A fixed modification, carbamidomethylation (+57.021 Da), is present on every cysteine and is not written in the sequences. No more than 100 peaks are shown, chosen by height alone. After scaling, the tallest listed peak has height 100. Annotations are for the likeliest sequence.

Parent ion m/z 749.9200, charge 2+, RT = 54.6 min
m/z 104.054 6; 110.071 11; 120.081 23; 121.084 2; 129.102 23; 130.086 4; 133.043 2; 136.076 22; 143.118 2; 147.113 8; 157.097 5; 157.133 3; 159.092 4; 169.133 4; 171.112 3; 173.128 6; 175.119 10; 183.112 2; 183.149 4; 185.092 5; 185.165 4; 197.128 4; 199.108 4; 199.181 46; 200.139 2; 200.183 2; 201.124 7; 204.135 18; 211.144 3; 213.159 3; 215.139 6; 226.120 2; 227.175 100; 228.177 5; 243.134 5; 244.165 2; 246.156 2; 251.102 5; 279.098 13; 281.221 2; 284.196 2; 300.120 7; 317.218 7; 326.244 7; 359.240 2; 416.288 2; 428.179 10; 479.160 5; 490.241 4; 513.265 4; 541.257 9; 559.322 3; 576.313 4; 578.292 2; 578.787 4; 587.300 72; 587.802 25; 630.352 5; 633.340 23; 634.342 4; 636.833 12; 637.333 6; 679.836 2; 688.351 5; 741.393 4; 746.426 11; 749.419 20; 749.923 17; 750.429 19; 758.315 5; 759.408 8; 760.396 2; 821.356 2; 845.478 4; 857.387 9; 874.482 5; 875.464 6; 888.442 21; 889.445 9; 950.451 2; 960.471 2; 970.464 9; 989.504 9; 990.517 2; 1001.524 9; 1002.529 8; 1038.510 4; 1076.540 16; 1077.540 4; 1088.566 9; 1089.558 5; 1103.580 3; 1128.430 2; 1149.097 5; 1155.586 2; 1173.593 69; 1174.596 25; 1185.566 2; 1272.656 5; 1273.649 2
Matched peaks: [(129.102, "y1-H2O"), (130.086, "y1-NH3"), (133.043, "Imm-C(cam)"), (143.118, "IG-CO internal"), (147.113, "y1"), (157.097, "PS-CO internal"), (169.133, "VP-CO internal"), (171.112, "IG internal"), (185.092, "PS internal"), (185.165, "LV-CO internal"), (197.128, "VP internal"), (199.181, "a2"), (200.183, "a2 13C"), (204.135, "y2"), (213.159, "LV internal"), (227.175, "b2"), (228.177, "b2 13C"), (300.120, "PSD internal"), (317.218, "y3"), (326.244, "b3"), (416.288, "y4"), (428.179, "PSDQ internal"), (541.257, "PSDQI internal"), (576.313, "y5"), (578.292, "y11-H2O²⁺"), (578.787, "y11-NH3²⁺"), (587.300, "y11²⁺"), (587.802, "y11²⁺ 13C"), (633.340, "y6"), (634.342, "y6 13C"), (636.833, "y12²⁺"), (637.333, "y12²⁺ 13C"), (746.426, "y7"), (749.923, "parent²⁺"), (750.429, "parent²⁺ 13C"), (874.482, "y8"), (989.504, "y9"), (1076.540, "y10"), (1077.540, "y10 13C"), (1155.586, "y11-H2O"), (1173.593, "y11"), (1174.596, "y11 13C"), (1272.656, "y12"), (1273.649, "y12 13C")]
Putative IDs:
1. LLVPSDQIGCVIGK: 99%
Formula: C66H115N17O20S
Error: +2.0 ppm
Intensity explained: 65%
Neutral mass: 1497.825 Da

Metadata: Protein cleavage by trypsin. Instrument: Q Exactive HF.